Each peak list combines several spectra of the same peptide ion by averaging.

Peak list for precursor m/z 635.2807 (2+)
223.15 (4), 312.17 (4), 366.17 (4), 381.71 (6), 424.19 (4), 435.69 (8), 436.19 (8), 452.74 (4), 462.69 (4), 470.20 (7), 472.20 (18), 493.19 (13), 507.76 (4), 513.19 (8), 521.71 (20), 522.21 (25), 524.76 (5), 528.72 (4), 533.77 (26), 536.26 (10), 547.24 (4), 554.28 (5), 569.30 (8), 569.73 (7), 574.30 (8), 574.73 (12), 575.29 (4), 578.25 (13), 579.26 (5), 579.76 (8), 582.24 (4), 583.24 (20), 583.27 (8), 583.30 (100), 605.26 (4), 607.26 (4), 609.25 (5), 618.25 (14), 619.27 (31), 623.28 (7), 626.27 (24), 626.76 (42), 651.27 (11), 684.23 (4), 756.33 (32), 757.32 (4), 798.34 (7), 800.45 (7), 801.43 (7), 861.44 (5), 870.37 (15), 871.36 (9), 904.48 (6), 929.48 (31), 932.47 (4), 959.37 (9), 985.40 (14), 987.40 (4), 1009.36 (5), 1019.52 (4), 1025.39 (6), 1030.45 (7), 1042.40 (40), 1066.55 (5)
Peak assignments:
ion	m/z
y2	312.17
y3	472.20
y4	619.27
y5	756.33
y6	870.37
y6 2+	435.69
y7	985.40
y7 2+	493.19
y8	1042.40
y8 2+	521.71
y9 2+	578.25
b6	651.27
b7	798.34
y8-NH3	1025.39
y8-NH3 2+	513.19
y9-NH3 2+	569.73
a6	623.28
p-H2O 2+	626.27
p-NH3 2+	626.76
y6 2+ isotope	436.19
y8 2+ isotope	522.21
y6 isotope	871.36
Possible peptides:
- NLGN(+0.98)NHFC(+57.02)HR | highly likely
- NLGNN(+0.98)HFC(+57.02)HR | less likely
The doubt is over which residue is modified.
Mods: deamidation on N4 and carbamidomethylation on C8 | Calculated monoisotopic mass: 1268.5469 Da | Share of listed intensity explained: 48% | Order not fixed by the main ion series: H9-R10

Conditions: Organism(s): Zea mays. Note that fragmentation was by CID.